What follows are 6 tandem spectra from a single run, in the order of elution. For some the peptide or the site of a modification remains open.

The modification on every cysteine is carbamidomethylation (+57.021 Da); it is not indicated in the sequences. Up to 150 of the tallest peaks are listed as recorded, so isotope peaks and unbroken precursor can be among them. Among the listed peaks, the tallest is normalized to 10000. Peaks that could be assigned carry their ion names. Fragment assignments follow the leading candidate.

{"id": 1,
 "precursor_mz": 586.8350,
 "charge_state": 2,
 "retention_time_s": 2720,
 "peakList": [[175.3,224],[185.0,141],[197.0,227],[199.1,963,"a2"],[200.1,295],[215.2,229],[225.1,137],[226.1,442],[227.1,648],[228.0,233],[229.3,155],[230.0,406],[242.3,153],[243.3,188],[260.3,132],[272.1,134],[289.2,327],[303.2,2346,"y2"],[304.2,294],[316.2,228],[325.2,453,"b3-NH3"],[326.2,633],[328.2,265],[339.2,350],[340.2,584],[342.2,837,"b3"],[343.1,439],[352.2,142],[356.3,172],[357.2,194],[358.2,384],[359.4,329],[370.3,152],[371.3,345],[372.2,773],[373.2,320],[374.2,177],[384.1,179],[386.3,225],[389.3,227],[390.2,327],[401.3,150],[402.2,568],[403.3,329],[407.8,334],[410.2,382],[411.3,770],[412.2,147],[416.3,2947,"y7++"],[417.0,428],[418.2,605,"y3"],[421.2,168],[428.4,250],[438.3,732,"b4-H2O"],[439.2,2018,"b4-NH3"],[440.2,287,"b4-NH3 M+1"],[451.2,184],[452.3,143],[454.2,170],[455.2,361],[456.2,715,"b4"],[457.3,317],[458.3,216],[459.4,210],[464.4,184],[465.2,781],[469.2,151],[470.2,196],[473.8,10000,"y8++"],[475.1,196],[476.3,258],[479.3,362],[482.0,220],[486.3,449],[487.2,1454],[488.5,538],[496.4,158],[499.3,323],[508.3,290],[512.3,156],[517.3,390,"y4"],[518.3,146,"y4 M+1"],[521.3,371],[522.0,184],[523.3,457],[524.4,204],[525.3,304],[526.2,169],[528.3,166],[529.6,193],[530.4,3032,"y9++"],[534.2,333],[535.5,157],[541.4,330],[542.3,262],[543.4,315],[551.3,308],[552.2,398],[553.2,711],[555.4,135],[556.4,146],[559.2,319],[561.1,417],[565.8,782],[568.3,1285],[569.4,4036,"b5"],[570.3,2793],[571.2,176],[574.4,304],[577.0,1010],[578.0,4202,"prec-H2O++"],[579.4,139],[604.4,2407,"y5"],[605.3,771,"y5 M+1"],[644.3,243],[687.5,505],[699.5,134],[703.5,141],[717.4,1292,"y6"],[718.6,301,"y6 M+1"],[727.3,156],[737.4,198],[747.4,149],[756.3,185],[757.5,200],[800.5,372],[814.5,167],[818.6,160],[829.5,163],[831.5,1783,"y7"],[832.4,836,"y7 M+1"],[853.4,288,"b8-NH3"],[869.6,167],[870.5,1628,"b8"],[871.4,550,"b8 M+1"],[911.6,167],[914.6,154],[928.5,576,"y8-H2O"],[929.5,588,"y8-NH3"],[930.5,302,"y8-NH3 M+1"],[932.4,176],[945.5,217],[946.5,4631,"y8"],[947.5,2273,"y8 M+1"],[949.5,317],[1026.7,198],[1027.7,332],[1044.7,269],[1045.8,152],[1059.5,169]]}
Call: ILN(+0.98)NLSVDRK - 0.98
Precursor mass error: -0.5 ppm
Share of listed intensity explained: 57%
Stretches of unproven order: R9-K10

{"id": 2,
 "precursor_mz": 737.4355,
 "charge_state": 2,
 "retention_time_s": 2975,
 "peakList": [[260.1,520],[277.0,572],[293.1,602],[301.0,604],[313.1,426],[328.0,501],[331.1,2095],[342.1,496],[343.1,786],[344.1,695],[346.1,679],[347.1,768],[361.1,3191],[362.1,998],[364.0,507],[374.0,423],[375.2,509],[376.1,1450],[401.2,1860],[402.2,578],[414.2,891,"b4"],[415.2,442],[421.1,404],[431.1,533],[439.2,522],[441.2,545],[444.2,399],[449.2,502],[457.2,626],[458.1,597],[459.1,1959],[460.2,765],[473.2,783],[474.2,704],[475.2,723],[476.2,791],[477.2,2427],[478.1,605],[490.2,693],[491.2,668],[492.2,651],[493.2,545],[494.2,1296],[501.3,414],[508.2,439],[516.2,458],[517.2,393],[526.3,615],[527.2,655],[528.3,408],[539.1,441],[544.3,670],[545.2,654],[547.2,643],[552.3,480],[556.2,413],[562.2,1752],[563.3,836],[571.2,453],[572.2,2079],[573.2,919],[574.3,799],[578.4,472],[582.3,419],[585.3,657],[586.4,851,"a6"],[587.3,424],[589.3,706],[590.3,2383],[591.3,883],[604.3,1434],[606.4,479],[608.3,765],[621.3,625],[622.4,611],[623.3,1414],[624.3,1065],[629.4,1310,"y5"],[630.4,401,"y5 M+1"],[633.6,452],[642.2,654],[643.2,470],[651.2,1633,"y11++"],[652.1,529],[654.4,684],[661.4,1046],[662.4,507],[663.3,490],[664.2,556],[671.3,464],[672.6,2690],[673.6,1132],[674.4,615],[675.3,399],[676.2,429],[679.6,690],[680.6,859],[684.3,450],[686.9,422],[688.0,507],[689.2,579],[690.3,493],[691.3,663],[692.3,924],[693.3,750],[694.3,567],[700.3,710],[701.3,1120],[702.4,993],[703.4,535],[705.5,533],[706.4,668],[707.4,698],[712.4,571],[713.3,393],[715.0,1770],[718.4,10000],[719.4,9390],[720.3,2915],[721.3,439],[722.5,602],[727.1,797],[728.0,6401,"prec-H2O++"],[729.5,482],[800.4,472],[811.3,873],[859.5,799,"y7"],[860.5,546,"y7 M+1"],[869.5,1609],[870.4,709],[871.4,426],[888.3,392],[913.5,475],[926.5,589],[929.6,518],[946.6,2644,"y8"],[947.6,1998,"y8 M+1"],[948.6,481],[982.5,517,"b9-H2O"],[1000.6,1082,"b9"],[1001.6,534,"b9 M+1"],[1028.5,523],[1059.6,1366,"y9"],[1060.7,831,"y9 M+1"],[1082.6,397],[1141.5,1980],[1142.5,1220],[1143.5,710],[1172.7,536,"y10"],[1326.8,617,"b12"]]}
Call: TAQLISMVRPTKK isolated at M+1 - 0.99
Share of listed intensity explained: 16%
Stretches of unproven order: T1-A2, M7-V8, P10-K12

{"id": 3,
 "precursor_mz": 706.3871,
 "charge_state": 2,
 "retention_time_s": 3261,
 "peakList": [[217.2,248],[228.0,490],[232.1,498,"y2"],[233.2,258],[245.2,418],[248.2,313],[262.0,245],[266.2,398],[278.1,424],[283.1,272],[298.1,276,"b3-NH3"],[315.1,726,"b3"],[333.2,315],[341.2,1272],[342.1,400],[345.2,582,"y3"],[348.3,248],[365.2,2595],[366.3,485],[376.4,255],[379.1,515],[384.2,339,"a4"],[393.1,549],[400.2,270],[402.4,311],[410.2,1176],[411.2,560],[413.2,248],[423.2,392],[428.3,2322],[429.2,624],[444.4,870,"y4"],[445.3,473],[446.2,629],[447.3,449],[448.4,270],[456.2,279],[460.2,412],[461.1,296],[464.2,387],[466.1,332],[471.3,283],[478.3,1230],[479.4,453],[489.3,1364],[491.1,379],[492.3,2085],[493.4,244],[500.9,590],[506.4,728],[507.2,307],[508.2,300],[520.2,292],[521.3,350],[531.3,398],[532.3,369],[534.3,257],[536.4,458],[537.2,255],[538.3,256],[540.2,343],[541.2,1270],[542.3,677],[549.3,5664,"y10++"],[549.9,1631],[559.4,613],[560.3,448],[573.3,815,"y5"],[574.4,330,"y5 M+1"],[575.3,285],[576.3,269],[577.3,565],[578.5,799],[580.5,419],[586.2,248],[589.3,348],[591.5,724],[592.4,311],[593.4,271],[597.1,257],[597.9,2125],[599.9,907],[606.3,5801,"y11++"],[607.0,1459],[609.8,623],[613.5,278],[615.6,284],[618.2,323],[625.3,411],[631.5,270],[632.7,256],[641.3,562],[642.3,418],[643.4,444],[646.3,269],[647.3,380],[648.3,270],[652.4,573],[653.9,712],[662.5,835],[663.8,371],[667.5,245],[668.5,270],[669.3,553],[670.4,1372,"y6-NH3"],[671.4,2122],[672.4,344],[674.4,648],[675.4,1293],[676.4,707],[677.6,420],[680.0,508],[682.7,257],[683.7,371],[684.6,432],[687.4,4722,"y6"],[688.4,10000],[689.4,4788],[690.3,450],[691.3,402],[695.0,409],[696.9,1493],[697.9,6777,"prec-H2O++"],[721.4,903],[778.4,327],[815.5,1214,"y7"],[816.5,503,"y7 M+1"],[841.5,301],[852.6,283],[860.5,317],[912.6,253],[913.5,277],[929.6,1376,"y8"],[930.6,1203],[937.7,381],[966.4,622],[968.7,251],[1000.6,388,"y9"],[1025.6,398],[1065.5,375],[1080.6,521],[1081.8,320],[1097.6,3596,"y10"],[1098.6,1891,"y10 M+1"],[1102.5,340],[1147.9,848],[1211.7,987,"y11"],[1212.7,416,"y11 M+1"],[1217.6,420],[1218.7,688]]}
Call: SINPANKNEVIGR - 0.99
Precursor mass error: +1.2 ppm
Share of listed intensity explained: 31%
Stretches of unproven order: S1-I2, G12-R13

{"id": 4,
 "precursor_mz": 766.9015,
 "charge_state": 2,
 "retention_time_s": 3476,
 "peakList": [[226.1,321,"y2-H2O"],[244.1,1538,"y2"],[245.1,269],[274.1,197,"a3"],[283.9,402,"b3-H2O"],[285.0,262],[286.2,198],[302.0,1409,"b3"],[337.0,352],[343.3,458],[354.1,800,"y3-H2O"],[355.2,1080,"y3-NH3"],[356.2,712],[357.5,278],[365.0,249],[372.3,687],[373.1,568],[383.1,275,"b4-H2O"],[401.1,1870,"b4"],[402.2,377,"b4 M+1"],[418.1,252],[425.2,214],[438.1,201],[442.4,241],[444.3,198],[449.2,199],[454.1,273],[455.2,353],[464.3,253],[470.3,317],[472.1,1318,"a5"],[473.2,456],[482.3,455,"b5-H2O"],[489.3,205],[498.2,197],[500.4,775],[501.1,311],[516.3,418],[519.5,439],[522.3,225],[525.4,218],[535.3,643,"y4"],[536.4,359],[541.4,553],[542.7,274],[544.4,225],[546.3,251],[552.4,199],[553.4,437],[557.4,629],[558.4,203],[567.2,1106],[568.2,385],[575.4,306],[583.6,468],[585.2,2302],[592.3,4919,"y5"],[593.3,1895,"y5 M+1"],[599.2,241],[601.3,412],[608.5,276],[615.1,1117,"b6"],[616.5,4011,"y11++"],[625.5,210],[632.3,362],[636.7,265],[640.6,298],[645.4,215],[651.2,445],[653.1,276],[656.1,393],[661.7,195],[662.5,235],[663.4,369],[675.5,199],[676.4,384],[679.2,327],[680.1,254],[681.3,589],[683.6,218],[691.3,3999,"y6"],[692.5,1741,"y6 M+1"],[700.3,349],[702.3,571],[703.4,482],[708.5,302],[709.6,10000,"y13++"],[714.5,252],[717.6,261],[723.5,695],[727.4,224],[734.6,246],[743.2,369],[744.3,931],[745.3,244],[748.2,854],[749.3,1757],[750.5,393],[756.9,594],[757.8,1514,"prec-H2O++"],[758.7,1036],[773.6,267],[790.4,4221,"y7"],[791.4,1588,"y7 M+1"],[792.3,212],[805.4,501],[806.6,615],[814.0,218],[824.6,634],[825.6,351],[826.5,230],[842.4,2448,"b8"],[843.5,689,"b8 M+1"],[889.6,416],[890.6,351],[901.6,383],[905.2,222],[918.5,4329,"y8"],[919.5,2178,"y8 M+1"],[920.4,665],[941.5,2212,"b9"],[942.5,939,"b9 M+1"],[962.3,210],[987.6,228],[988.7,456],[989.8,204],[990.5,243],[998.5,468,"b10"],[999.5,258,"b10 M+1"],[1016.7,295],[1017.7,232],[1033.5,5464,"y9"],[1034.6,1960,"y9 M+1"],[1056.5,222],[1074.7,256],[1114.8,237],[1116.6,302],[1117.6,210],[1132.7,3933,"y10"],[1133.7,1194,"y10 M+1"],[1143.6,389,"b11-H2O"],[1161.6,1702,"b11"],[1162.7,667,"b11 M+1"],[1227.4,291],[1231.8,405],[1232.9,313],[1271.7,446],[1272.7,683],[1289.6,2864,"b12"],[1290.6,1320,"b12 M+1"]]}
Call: N(+0.98)GEVVDKVVGYQPK - 0.98
Precursor mass error: +0.1 ppm
Share of listed intensity explained: 64%
Stretches of unproven order: G2-E3, P13-K14

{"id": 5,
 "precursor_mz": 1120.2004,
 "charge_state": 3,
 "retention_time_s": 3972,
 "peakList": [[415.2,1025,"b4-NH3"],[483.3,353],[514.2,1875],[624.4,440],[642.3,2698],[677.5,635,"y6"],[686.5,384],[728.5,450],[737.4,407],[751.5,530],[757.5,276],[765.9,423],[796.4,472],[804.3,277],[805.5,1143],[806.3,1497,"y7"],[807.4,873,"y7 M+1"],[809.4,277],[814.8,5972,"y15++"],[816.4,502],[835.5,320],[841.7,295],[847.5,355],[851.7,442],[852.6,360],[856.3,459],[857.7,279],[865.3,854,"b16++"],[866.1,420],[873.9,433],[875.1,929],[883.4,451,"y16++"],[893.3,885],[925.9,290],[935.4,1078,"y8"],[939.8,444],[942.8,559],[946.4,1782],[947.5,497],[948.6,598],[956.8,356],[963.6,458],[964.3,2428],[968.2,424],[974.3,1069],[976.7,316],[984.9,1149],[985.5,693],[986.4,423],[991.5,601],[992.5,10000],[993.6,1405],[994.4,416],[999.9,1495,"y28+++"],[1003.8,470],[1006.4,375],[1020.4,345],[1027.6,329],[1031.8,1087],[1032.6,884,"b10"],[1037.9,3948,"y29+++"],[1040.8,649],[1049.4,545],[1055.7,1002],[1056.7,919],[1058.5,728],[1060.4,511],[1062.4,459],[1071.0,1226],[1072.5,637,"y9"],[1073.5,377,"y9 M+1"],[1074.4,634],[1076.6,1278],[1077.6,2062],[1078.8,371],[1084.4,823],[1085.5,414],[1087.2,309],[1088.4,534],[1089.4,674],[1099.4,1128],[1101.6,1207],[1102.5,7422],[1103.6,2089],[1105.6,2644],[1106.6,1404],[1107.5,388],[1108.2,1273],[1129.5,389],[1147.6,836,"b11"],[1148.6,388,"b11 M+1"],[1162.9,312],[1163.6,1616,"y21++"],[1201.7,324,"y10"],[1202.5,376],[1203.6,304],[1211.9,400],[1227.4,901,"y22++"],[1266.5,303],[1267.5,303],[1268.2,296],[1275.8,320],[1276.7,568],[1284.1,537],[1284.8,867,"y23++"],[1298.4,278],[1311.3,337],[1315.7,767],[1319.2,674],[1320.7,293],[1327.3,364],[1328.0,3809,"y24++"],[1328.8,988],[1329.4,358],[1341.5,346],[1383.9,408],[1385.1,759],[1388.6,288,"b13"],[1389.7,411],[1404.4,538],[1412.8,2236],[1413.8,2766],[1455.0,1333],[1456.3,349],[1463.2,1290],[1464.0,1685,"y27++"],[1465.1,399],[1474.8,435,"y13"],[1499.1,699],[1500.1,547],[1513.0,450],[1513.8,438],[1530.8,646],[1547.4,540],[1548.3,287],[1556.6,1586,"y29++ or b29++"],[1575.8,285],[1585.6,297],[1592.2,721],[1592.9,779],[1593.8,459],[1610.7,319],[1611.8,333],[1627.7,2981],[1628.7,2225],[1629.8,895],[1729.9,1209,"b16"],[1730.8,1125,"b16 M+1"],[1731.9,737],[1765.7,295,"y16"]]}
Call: FVNATGLSNKDLQGFHPGGTN(+0.98)EHEENVMSAR isolated at M+1 - 0.50 / FVNATGLSNKDLQGFHPGGTNEHEENVMSAR isolated at M+2 - 0.30 / FVNATGLSNKDLQ(+0.98)GFHPGGTNEHEENVMSAR isolated at M+1 - 0.10

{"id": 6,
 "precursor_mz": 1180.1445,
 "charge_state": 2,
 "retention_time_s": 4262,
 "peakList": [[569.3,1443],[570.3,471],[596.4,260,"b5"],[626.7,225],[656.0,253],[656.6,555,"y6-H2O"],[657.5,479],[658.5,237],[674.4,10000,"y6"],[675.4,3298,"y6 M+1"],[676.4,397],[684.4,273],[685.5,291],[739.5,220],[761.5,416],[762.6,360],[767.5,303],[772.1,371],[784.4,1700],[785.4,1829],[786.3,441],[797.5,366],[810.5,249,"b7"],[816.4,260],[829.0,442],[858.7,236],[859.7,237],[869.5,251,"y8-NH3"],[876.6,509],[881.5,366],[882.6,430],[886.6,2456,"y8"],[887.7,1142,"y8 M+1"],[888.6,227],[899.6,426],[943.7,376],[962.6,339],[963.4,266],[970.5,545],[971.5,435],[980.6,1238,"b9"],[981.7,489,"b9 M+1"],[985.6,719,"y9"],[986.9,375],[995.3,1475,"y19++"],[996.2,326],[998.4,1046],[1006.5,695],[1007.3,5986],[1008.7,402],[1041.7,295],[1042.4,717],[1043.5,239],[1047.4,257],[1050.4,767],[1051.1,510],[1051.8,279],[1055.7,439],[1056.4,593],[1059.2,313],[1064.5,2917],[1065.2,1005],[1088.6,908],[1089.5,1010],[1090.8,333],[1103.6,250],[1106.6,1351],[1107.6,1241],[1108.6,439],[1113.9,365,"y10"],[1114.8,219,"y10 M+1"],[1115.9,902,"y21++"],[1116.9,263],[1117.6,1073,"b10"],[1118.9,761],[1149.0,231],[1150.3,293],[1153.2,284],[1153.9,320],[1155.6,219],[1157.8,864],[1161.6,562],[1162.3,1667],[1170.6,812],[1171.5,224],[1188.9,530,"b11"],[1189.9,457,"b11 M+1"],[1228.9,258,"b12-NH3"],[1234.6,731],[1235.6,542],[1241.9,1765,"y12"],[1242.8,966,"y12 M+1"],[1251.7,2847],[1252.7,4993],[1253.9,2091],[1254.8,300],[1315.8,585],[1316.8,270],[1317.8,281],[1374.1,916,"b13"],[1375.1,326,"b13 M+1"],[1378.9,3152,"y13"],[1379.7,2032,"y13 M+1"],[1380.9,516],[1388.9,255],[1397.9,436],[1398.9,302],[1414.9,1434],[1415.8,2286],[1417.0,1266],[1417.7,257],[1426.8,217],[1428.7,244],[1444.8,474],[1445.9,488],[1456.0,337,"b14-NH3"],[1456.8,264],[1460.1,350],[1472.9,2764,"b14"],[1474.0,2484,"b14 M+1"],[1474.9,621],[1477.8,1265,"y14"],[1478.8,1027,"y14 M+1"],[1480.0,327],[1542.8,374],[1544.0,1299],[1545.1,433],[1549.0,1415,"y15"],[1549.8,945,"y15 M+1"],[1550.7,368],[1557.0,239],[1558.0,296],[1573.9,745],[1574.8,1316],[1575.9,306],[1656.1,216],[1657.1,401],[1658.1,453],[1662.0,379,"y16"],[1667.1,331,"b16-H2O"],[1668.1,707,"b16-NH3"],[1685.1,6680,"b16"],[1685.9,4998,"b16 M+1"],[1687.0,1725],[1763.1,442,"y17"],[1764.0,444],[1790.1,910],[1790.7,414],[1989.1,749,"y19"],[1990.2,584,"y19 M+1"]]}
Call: KLQPETLAVHAGQVPDPTTLSR isolated at M+1 - 0.99
Share of listed intensity explained: 44%
Stretches of unproven order: L2-Q3, P4-E5, P15-D16, P17-R22

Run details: organism=Thermaerobacillus caldiproteolyticus. The sample: strain: 1A02591; material: culture supernatant (secretome); medium: casein medium (0.3% casein, 0.2% yeast extract, artificial seawater, pH 7.5); time: 12 h growth at 55°C; extract: TCA/acetone precipitated proteins, trypsin digest; genome: JAEILW000000000. Digestion was done with trypsin. Spectra from LTQ Orbitrap Elite, fragmentation method CID. Expect fragment mass errors of up to 0.5 m/z.